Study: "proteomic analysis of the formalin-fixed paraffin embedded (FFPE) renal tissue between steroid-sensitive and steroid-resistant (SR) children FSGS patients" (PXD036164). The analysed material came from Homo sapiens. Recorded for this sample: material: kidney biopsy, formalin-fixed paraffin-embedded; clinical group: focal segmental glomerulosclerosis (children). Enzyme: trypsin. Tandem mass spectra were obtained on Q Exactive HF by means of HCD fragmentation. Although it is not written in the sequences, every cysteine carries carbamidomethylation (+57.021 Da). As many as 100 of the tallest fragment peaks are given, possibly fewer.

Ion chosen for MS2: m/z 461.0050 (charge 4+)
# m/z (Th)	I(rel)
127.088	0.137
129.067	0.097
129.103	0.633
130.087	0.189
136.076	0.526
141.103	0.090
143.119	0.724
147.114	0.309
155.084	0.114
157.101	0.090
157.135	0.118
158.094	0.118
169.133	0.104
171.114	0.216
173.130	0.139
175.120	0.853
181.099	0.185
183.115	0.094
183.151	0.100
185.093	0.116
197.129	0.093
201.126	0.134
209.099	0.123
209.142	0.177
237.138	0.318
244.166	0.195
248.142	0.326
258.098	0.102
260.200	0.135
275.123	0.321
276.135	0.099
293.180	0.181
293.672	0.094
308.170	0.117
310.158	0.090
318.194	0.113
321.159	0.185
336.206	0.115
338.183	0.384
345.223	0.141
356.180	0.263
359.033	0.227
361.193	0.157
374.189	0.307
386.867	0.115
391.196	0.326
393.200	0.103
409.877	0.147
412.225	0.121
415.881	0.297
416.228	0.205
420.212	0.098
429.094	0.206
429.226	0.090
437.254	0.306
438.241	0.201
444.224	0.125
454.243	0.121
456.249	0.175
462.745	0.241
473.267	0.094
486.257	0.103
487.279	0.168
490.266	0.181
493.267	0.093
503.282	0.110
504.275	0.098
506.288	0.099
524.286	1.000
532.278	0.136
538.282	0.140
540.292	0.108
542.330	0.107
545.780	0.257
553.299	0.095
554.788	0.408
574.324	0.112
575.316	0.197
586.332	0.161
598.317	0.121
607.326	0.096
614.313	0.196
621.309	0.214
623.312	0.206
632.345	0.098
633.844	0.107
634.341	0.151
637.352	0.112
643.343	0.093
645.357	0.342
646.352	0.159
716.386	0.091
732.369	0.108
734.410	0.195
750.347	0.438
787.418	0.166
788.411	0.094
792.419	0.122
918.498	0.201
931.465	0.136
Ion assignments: {"175.120": "y1", "391.196": "y3", "575.316": "y5", "646.352": "y6", "237.138": "b2", "336.206": "b3", "632.345": "b6", "598.317": "b12^2", "633.844": "b13^2", "158.094": "y1-NH3", "444.224": "y4-H2O", "318.194": "b3-H2O", "308.170": "b6-NH3^2", "209.142": "a2", "634.341": "b13^2+i"}
Proposed peptide: HVVPAQVHVNGGALASER
Assignment confidence: 0.90
Runners-up: none close
Modified residues: none; Chemical formula: C79H129N27O24; Calculated monoisotopic mass: 1839.9704 Da; Mass error: +11.1 ppm; Share of listed intensity explained: 16%; Cleavages seen: 7 of 17; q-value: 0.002; From protein: Tensin-1 (TNS1, Q9HBL0); Protein positions: 604-621; Neutral mass: 1839.991 Da